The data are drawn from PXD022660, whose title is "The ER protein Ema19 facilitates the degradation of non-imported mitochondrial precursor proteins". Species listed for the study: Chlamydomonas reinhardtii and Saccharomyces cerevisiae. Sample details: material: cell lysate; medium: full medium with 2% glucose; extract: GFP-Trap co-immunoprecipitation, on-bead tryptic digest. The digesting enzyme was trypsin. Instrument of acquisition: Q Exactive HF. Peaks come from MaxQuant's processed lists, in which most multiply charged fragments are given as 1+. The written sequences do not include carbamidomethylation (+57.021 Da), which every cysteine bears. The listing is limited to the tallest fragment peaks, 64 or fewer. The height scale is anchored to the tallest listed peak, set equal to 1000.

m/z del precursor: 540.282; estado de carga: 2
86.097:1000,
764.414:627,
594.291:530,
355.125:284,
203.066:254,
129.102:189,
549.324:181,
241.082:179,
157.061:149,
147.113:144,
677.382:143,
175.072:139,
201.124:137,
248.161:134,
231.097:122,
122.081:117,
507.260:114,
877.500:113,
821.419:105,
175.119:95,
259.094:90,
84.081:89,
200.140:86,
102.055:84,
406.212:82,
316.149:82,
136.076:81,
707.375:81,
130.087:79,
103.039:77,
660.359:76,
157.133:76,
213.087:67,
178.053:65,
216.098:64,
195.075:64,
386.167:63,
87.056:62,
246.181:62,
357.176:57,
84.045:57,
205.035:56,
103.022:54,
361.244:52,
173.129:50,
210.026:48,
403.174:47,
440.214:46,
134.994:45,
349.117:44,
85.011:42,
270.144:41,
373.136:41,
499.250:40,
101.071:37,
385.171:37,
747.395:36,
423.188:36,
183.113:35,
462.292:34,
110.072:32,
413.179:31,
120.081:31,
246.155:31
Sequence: SDISQSTITK
Confidence: confident
Mods: none; Molecular formula: C44H78N12O19; Calculated mass: 1078.5506 Da; Intensity explained: 52%; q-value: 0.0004; Taxon: Saccharomyces cerevisiae; Precursor neutral mass: 1078.549 Da
Assigned peaks: 84.05 imm Q-NH3; 84.08 imm K-NH3; 86.10 imm L/I; 101.07 imm Q; 129.10 y1-H2O; 130.09 y1-NH3; 147.11 y1; 173.13 internal IS-CO; 175.07 a2; 183.11 internal IS-H2O; 201.12 internal IS; 203.07 b2; 216.10 internal SQ; 248.16 y2; 316.15 b3; 361.24 y3; 385.17 b4-H2O; 462.29 y4; 549.32 y5; 660.36 y6-NH3; 677.38 y6; 747.40 y7-NH3; 764.41 y7; 877.50 y8